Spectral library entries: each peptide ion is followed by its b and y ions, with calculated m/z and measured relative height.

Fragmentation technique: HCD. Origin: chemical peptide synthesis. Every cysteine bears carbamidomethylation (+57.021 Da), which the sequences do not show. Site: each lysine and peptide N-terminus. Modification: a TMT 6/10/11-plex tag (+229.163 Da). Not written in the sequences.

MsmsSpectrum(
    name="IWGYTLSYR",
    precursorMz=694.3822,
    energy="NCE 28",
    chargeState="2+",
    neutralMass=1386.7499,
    ions={175.119: (470, "y1"), 338.182: (50, "y2"), 343.254: (999, "b1"), 425.214: (50, "y3"), 529.334: (200, "b2"), 538.298: (40, "y4"), 586.355: (80, "b3"), 639.346: (50, "y5"), 749.418: (100, "b4"), 802.409: (30, "y6"), 850.466: (100, "b5"), 859.431: (170, "y7"), 963.550: (80, "b6"), 1045.510: (390, "y8"), 1050.582: (90, "b7"), 1213.646: (40, "b8")}
)

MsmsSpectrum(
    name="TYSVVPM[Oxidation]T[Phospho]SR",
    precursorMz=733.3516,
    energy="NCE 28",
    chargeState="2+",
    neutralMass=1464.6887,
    ions={175.119: (260, "y1"), 262.151: (949, "y2"), 331.218: (190, "b1"), 494.281: (90, "b2"), 581.313: (150, "b3"), 680.382: (410, "b4"), 687.253: (290, "y5"), 779.450: (999, "b5"), 786.322: (50, "y6"), 972.422: (40, "y8")}
)

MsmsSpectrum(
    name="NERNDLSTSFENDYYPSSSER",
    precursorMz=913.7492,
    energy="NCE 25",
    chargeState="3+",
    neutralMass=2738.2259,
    ions={175.119: (83, "y1"), 429.717: (583, "b5^2"), 623.815: (83, "b9^2"), 662.310: (500, "y6"), 697.349: (83, "b10^2"), 761.870: (416, "b11^2"), 818.892: (166, "b12^2"), 825.374: (250, "y7"), 876.405: (999, "b13^2"), 957.937: (333, "b14^2"), 988.437: (500, "y8"), 1039.469: (583, "b15^2"), 1103.464: (83, "y9"), 1217.507: (166, "y10"), 1218.543: (83, "b19^2"), 1283.064: (166, "b20^2"), 1346.550: (83, "y11")}
)

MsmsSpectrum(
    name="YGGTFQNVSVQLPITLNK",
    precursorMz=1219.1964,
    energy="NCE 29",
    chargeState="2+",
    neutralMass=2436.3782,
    ions={376.276: (280, "y1"), 393.234: (130, "b1"), 450.255: (30, "b2"), 490.319: (270, "y2"), 507.276: (40, "b3"), 603.403: (130, "y3"), 608.324: (120, "b4"), 704.450: (320, "y4"), 755.393: (130, "b5"), 883.451: (200, "b6"), 914.587: (999, "y6"), 997.494: (250, "b7"), 1027.671: (220, "y7"), 1096.562: (380, "b8"), 1155.730: (260, "y8"), 1183.594: (230, "b9"), 1254.798: (100, "y9"), 1282.663: (230, "b10"), 1341.830: (350, "y10"), 1410.721: (400, "b11"), 1440.899: (90, "y11"), 1523.806: (490, "b12"), 1554.942: (100, "y12"), 1733.942: (50, "b14"), 1834.990: (40, "b15")}
)

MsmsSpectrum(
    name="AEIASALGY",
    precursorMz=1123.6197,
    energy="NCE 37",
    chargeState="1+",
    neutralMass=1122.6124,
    ions={239.103: (10, "y2"), 301.207: (200, "b1"), 430.250: (999, "b2"), 543.334: (450, "b3"), 614.371: (440, "b4"), 701.403: (480, "b5"), 772.440: (210, "b6"), 885.524: (50, "b7"), 942.546: (20, "b8")}
)

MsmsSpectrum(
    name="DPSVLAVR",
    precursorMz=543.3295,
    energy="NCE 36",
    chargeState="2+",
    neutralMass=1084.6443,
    ions={175.119: (340, "y1"), 274.187: (20, "y2"), 345.197: (519, "b1"), 458.309: (30, "y4"), 529.282: (60, "b3"), 557.377: (20, "y5"), 628.350: (260, "b4"), 644.409: (20, "y6"), 741.462: (999, "y7"), 812.472: (220, "b6"), 911.540: (50, "b7")}
)

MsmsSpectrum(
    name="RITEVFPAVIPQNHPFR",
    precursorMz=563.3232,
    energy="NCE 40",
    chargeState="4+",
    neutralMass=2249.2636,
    ions={175.119: (150, "y1"), 193.639: (10, "b1^2"), 224.119: (40, "y5^3"), 278.653: (20, "y4^2"), 322.187: (30, "y2"), 365.226: (200, "b4^2"), 386.271: (20, "b1"), 414.761: (190, "b5^2"), 419.240: (330, "y3"), 448.230: (130, "y7^2"), 488.295: (749, "b6^2"), 536.821: (559, "b7^2"), 556.299: (120, "y4"), 572.340: (999, "b8^2"), 621.874: (190, "b9^2"), 670.342: (180, "y5"), 678.416: (20, "b10^2"), 729.446: (100, "b4"), 798.401: (120, "y6"), 828.514: (120, "b5"), 895.453: (729, "y7"), 975.582: (280, "b6"), 1008.537: (40, "y8"), 1072.635: (20, "b7"), 1143.672: (210, "b8"), 1242.741: (50, "b9"), 1355.825: (10, "b10")}
)

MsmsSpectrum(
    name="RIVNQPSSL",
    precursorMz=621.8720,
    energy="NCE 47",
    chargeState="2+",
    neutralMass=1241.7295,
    ions={132.102: (360, "y1"), 219.134: (400, "y2"), 306.166: (90, "y3"), 356.737: (679, "b4^2"), 386.271: (659, "b1"), 403.219: (180, "y4"), 420.766: (759, "b5^2"), 469.293: (230, "b6^2"), 499.355: (120, "b2"), 512.809: (80, "b7^2"), 598.424: (240, "b3"), 712.467: (999, "b4"), 840.525: (380, "b5")}
)

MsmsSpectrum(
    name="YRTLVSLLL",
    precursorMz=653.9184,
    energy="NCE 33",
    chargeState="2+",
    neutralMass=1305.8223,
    ions={132.102: (40, "y1"), 245.186: (160, "y2"), 382.237: (20, "b4^2"), 431.771: (50, "b5^2"), 475.287: (190, "b6^2"), 531.829: (689, "b7^2"), 588.371: (999, "b8^2"), 862.535: (30, "b5"), 949.567: (50, "b6"), 1062.651: (140, "b7"), 1175.735: (20, "b8")}
)

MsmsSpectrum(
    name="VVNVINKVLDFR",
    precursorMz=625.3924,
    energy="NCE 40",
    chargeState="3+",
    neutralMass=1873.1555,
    ions={175.119: (180, "y1"), 322.187: (999, "y2"), 329.239: (210, "b1"), 428.307: (110, "b2"), 437.214: (20, "y3"), 503.816: (10, "y6^2"), 542.350: (240, "b3"), 550.298: (20, "y4"), 560.837: (20, "y7^2"), 613.405: (140, "b7^2"), 641.418: (140, "b4"), 662.939: (60, "b8^2"), 719.482: (40, "b9^2"), 723.935: (20, "y10^2"), 754.502: (60, "b5"), 773.469: (40, "y11^2"), 776.995: (240, "b10^2"), 868.545: (40, "b6"), 1006.625: (20, "y6"), 1120.668: (20, "y7"), 1233.752: (20, "y8")}
)